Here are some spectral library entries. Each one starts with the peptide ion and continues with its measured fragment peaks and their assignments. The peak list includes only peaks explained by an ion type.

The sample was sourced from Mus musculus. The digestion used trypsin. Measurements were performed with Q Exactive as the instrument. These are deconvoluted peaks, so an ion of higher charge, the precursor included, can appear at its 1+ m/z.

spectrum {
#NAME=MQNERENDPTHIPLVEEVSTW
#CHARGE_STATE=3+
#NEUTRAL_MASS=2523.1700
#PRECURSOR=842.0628
  110.072  135 (Imm-H)
  159.092  199 (Imm-W)
  161.092  38 (ST-CO internal)
  169.097  40 (VS-H2O internal)
  171.076  50 (ST-H2O internal)
  183.149  50 (IP-CO internal)
  187.107  14 (VS internal)
  189.087  43 (ST internal)
  201.123  23 (VE-CO internal)
  205.097  585 (y1)
  211.108  29 (VE-H2O internal)
  211.144  117 (IP internal)
  229.118  40 (VE internal)
  241.082  35 (EE-H2O internal)
  259.094  92 (EE internal)
  288.133  50 (y2-H2O)
  306.145  385 (y2)
  310.212  92 (PLV internal)
  336.167  34 (PTH internal)
  375.167  50 (y3-H2O)
  393.176  46 (y3)
  439.255  138 (PLVE internal)
  449.251  39 (PTHI internal)
  457.230  18 (VEEV internal)
  568.297  230 (PLVEE internal)
  667.365  83 (PLVEEV internal)
  667.780  76 (b11-H2O++)
  668.267  31 (b11-NH3++)
  754.394  33 (y13++)
  788.338  15 (b6)
  902.379  14 (b7)
  1016.975  446 (b17++)
  1215.507  119 (b10)
  1324.569  138 (a11)
  1352.563  577 (b11)
  1437.653  240 (a12)
  1447.630  39 (b12-H2O)
  1465.648  999 (b12)
  1562.701  82 (b13)
  1647.790  49 (a14)
  1675.784  412 (b14)
  1746.859  66 (a15)
  1757.829  19 (b15-NH3)
  1774.851  361 (b15)
  1903.895  489 (b16)
  2004.949  65 (y17-NH3)
  2104.022  46 (a18)
  2132.006  173 (b18)
  2201.032  183 (b19-H2O)
  2219.040  72 (b19)
  2302.070  33 (b20-H2O)
}
Estimated probability: 0.98

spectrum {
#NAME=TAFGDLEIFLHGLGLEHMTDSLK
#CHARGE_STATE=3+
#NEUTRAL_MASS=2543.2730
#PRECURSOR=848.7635
  110.072  133 (Imm-H)
  120.081  999 (Imm-F)
  129.102  66 (y1-H2O)
  130.086  63 (y1-NH3)
  145.097  904 (a2)
  147.113  107 (y1)
  173.092  606 (b2)
  177.103  35 (FG-CO internal)
  191.118  84 (AF-CO internal)
  201.123  48 (SL internal)
  205.097  74 (FG internal)
  215.139  35 (LE-CO internal)
  219.113  38 (AF internal)
  229.119  27 (DL internal)
  243.134  81 (LE internal)
  260.195  30 (y2)
  261.160  50 (IF internal)
  286.139  56 (GDL internal)
  302.150  27 (b3-H2O)
  320.124  342 (FGD internal)
  320.161  50 (b3)
  347.229  161 (y3)
  356.219  40 (LEI internal)
  358.162  58 (DLE internal)
  377.181  26 (b4)
  390.201  48 (EIF internal)
  398.220  48 (FLH internal)
  415.182  80 (GDLE internal)
  433.207  37 (FGDL internal)
  462.257  47 (y4)
  471.244  29 (DLEI internal)
  474.200  47 (b5-H2O)
  492.207  44 (b5)
  503.287  29 (LEIF internal)
  528.268  49 (y9-H2O++)
  563.308  111 (y5)
  694.345  102 (y6)
  831.404  32 (y7)
  960.443  61 (y8)
  1073.533  51 (y9)
  1084.562  51 (y19++)
  1104.563  37 (y20-NH3++)
  1130.550  275 (y10)
  1186.609  135 (y21++)
  1243.638  110 (y11)
  1282.641  25 (y12-H2O)
  1300.656  505 (y12)
  1437.715  670 (y13)
  1533.761  29 (y14-NH3)
  1550.798  206 (y14)
  1697.873  374 (y15)
  1792.927  46 (y16-H2O)
  1810.950  239 (y16)
  1939.994  238 (y17)
  2053.076  230 (y18)
  2168.101  93 (y19)
  2208.093  33 (y20-NH3)
  2225.128  374 (y20)
  2372.192  77 (y21)
}
Estimated probability: 0.99

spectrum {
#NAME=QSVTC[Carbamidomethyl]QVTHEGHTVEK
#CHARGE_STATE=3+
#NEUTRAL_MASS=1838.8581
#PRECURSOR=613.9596
  110.071  232 (Imm-H)
  129.102  215 (y1-H2O)
  130.086  151 (y1-NH3)
  133.043  94 (Imm-C(cam))
  147.113  234 (y1)
  173.128  78 (VT-CO internal)
  188.103  106 (a2)
  198.087  186 (b2-H2O)
  199.071  77 (b2-NH3)
  201.123  116 (VT internal)
  216.098  98 (b2)
  239.114  65 (TH internal)
  258.145  291 (y2-H2O)
  262.086  117 (TC[Carbamidomethyl] internal)
  276.155  251 (y2)
  289.097  125 (C[Carbamidomethyl]Q internal)
  297.156  96 (b3-H2O)
  298.137  59 (b3-NH3)
  375.224  132 (y3)
  388.165  48 (C[Carbamidomethyl]QV internal)
  390.144  119 (TC[Carbamidomethyl]Q internal)
  398.203  67 (b4-H2O)
  399.187  178 (b4-NH3)
  467.225  61 (VTHE internal)
  476.271  150 (y4)
  489.212  78 (VTC[Carbamidomethyl]Q internal)
  595.320  51 (y5-H2O)
  623.812  77 (y11-H2O++)
  670.352  283 (y6)
  686.293  180 (b6-H2O)
  781.384  70 (y7-H2O)
  785.360  92 (b7-H2O)
  799.394  311 (y7)
  886.408  118 (b8-H2O)
  918.442  79 (y8-H2O)
  936.453  568 (y8)
  1019.490  128 (y9-H2O)
  1023.466  63 (b9-H2O)
  1037.501  752 (y9)
  1118.563  50 (y10-H2O)
  1136.570  358 (y10)
  1209.530  107 (b11-H2O)
  1247.604  300 (y11-NH3)
  1264.628  258 (y11)
  1346.589  187 (b12-H2O)
  1406.643  161 (y12-H2O)
  1424.658  661 (y12)
  1447.637  164 (b13-H2O)
  1507.690  294 (y13-H2O)
  1525.704  999 (y13)
  1546.705  58 (b14-H2O)
  1606.760  62 (y14-H2O)
  1624.773  226 (y14)
  1675.748  162 (b15-H2O)
  1711.805  141 (y15)
}
Estimated probability: 0.99